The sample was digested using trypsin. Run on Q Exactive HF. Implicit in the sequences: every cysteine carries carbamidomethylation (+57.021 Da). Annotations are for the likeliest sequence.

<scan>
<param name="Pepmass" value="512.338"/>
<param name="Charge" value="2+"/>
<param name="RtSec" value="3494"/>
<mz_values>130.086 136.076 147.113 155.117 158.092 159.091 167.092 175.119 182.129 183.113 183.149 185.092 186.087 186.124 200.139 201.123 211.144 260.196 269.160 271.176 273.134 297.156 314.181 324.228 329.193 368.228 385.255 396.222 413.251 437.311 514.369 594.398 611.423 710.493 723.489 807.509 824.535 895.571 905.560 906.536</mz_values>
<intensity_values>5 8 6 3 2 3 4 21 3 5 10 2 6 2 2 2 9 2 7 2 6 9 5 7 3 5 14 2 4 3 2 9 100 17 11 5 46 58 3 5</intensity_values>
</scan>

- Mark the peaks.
  175.12 [y1], 514.37 [y4], 611.42 [y5], 710.49 [y6], 824.54 [y7], 895.57 [y8], 200.14 [b2], 314.18 [b3], 413.25 [b4], 158.09 [y1-NH3], 271.18 [y2-NH3], 594.40 [y5-NH3], 807.51 [y7-NH3], 182.13 [b2-H2O], 183.11 [b2-NH3], 297.16 [b3-NH3], 396.22 [b4-NH3], 385.26 [a4], 183.15 [int(PL-CO)], 186.09 [int(AN)], 211.14 [int(PL)], 324.23 [int(PLL)], 437.31 [int(PLLL)]

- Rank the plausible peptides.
  KANVPLLLR
Estimated confidence: 99%

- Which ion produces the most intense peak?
  Peak m/z 611.423 -> y5: the last 5 residues (PLLLR), charge 1+.

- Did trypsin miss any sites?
  Uncut after K1; total 1.

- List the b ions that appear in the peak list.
  b2, b3 and b4.